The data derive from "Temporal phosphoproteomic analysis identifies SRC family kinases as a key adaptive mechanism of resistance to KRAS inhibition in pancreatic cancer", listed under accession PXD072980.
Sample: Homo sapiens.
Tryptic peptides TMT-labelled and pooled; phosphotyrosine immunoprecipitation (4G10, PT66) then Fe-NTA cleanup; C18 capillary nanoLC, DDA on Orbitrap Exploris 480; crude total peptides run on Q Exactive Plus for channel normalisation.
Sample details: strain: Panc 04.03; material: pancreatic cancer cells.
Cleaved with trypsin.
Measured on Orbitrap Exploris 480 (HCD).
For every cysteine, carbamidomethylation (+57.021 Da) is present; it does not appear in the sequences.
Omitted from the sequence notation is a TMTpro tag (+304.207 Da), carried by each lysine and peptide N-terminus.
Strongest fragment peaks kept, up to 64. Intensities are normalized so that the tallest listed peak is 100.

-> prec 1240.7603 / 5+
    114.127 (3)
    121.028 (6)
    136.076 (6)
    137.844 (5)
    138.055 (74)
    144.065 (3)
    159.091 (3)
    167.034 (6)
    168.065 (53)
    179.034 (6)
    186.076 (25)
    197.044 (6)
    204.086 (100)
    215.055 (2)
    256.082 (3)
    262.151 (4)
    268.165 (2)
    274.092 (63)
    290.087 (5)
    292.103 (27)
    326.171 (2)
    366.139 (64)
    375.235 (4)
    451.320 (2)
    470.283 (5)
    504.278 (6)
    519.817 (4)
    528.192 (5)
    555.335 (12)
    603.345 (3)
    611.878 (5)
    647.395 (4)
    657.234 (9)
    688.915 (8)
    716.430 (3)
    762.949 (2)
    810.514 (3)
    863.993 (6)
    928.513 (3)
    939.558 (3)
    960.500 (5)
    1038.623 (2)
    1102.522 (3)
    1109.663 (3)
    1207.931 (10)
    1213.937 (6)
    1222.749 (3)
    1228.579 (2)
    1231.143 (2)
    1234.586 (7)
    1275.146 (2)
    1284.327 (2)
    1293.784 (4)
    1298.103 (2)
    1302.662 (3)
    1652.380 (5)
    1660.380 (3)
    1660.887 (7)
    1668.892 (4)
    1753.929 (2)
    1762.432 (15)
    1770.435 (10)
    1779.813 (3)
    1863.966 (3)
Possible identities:
1) VVHAVEVALATFNAESNGSYLQLVEISR carrying about 2879 Da of N-glycan of unsettled composition: fairly high, 90%
Observed mass: 6198.765 Da
Peaks accounted for: immonium Y = 136.076; oxonium HexNAc fragment = 138.055; oxonium HexNAc fragment = 144.065; oxonium HexNAc-2H2O = 168.065; oxonium HexNAc-H2O = 186.076; oxonium HexNAc = 204.086; y2 = 262.151; oxonium NeuAc-H2O = 274.092; oxonium NeuAc = 292.103; oxonium HexHexNAc = 366.139; y3 = 375.235; b6 2+ = 470.283; y4 = 504.278; b7 2+ = 519.817; oxonium Hex2HexNAc = 528.192; b8 2+ = 555.335; y5 = 603.345; b9 2+ = 611.878; b10 2+ = 647.395; oxonium HexHexNAcNeuAc = 657.234; b11-H2O 2+ = 688.915; y6 = 716.430; b5 = 810.514; b14 2+ = 863.993; b15 2+ = 928.513; b6 = 939.558; b7 = 1038.623; b8 = 1109.663; b9 = 1222.749; b10 = 1293.784; Y0 2+ = 1660.887; Y1 2+ = 1762.432; Y2 2+ = 1863.966